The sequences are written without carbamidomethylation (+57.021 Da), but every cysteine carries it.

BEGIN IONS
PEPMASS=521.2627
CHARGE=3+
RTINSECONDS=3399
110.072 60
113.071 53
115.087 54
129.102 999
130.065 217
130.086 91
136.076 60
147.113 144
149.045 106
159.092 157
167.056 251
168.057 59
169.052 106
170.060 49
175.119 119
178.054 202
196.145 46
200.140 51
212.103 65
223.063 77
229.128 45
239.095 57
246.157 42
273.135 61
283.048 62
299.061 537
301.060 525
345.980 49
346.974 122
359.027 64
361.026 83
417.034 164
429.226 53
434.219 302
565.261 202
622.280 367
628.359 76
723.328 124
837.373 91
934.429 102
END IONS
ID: AKKNWPNTGMGMAR
Reliability: firm, 99%
Lower-ranked matches: none found
Mass error: +0.6 ppm; Matched intensity: 28%; Bonds covered: 9 of 13; Taxon: Leishmania tarentolae
Peak annotations: 159.092 immonium W; 175.119 y1; 200.140 b2; 229.128 y2-NH3; 246.157 y2; 429.226 KNW internal; 434.219 y4; 565.261 y5; 622.280 y6; 628.359 b5; 723.328 y7; 837.373 y8; 934.429 y9

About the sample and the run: The study covers Leishmania tarentolae and Trypanosoma cruzi cruzi. The proteins underwent trypsin digestion. Instrument used: Q Exactive.